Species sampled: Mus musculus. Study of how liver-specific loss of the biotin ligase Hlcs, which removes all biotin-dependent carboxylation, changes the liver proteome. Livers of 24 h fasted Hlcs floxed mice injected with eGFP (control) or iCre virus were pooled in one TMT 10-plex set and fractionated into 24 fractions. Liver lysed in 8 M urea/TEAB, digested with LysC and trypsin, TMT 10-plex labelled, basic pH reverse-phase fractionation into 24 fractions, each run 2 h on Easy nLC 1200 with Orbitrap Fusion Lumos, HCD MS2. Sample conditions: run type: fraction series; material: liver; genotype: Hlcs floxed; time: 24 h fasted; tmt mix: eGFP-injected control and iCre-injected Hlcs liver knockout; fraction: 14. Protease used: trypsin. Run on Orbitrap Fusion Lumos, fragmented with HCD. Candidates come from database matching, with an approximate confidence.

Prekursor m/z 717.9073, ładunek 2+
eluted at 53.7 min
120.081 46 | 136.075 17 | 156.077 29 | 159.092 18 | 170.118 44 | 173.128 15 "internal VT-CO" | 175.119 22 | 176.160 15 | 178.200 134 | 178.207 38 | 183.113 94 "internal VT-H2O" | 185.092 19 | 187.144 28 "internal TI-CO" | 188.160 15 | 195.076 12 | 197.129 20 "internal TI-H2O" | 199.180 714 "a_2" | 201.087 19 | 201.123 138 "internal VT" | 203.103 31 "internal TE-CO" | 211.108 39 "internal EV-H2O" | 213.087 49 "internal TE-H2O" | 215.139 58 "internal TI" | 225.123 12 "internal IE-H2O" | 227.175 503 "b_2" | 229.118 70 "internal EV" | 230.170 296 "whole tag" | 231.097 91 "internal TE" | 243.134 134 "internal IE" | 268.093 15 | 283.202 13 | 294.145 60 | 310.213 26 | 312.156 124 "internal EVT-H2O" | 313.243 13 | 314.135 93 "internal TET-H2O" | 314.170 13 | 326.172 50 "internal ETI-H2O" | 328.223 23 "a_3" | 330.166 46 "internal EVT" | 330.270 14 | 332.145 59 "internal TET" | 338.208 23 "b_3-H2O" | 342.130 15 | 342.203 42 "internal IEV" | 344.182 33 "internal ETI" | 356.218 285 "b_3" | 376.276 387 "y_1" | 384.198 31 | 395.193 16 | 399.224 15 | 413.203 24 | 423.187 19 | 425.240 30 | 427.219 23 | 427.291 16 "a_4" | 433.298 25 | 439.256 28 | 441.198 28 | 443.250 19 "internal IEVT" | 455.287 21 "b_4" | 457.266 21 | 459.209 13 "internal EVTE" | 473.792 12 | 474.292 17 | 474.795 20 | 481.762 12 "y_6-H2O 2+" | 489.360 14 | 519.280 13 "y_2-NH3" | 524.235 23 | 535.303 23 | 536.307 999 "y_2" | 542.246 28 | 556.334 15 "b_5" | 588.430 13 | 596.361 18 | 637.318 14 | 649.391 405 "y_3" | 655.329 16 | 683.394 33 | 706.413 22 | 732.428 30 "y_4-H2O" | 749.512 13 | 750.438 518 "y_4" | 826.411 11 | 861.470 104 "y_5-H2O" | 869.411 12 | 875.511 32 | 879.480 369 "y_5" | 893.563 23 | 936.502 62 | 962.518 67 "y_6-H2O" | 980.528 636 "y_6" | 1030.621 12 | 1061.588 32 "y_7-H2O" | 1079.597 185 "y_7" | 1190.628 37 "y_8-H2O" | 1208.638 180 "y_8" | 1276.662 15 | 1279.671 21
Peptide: LIEVTETIC(+57.02)K(+229.16) 99%
Modifications: carbamidomethylation on C9 and a TMT 6/10/11-plex tag on K10; Formula: C60[13C]4H112N13[15N]O20S; Error: -0.1 ppm; Cleavages seen: 8 of 9; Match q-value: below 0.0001